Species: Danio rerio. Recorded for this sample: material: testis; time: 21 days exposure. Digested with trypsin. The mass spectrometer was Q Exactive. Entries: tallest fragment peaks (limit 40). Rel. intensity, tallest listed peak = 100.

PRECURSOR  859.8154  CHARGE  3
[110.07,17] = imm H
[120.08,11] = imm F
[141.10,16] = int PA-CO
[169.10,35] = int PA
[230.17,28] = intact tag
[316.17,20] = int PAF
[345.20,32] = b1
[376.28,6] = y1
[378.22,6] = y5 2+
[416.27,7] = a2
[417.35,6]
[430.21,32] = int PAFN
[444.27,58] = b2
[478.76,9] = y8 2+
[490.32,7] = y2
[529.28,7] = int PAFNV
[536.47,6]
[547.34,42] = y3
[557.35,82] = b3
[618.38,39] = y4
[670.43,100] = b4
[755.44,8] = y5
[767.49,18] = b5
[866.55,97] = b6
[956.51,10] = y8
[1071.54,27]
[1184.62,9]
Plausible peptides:
* [TMT6plex]-DVILPVPAFNVINGGSHAGNK[TMT6plex]	99%
Formula: C111[13C]8H191N29[15N]2O32 | Cleavages seen: 12 of 20 | Precursor neutral mass: 2576.424 Da